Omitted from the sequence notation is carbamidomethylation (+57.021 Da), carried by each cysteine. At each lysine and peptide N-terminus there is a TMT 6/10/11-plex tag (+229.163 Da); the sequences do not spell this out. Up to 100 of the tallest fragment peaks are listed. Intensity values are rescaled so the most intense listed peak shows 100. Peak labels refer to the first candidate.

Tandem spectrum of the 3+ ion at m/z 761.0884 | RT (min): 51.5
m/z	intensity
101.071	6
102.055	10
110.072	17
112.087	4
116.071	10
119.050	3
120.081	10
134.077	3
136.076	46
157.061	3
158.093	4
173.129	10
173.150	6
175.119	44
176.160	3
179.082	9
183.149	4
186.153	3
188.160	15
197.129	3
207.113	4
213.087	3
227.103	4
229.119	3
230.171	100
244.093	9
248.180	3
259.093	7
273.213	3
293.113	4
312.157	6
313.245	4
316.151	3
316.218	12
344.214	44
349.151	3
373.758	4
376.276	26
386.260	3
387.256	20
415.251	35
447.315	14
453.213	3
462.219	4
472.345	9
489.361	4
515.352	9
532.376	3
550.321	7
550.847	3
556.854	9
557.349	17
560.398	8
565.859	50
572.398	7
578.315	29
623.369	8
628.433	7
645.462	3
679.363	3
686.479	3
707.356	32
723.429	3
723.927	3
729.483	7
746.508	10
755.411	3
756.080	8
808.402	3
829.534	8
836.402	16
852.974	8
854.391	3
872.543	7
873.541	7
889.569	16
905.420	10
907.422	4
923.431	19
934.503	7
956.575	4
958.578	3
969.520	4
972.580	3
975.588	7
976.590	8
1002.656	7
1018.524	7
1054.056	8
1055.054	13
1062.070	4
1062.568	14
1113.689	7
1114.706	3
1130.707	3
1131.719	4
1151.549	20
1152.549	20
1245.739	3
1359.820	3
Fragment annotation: imm(Q) 101.071, imm(E) 102.055, imm(R-NH3) 112.087, imm(Y) 136.076, y1-NH3+ 158.093, y1+ 175.119, internal-LD 229.119, tag ion 230.171, internal-DQ 244.093, internal-EE 259.093, internal-YE 293.113, internal-SLD 316.151, a1+ 316.218, b1+ 344.214, y4++ 373.758, a2+ 387.256, b2+ 415.251, y2-NH3+ 515.352, y2+ 532.376, a3+ 550.321, y7-H2O++ 556.854, y7-NH3++ 557.349, y7++ 565.859, internal-TLK 572.398, b3+ 578.315, y8++ 623.369, y3-NH3+ 628.433, y3+ 645.462, a4+ 679.363, b4+ 707.356, y10++ 723.429, y10++ iso1 723.927, y4-NH3+ 729.483, y4+ 746.508, precursor-NH3+++ 755.411, a5+ 808.402, b5+ 836.402, y5-NH3+ 872.543, y5-NH3+ iso1 873.541, y5+ 889.569, b6-H2O+ 905.420, b6+ 923.431, y14++ 969.520, y6+ 1002.656, y7-NH3+ 1113.689, y7+ 1130.707, y7+ iso1 1131.719, b8+ 1151.549, b8+ iso1 1152.549, y8+ 1245.739
Sequence: NAYEESLDQLE[Methyl]TLKR
Assignment confidence: 0.90
Next best: none found
Modifications: methylation on E11; Elemental formula: C94[13C]8H167N23[15N]2O33; Explained intensity: 69%; Bonds covered: 14 of 14; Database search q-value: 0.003; Residues the ladder does not order: none

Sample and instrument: Biological source: Mus musculus. Sample conditions: strain: C57BL/6 background; material: tibialis anterior muscle; health: mixed: healthy and Duchenne muscular dystrophy models; time: 16 weeks of age; multiplexed genotypes: wild type, mdx, mdx52 (3 mice each); fraction: IEF fraction 69. Proteins were digested with trypsin. How were the spectra acquired? On Q Exactive, using HCD.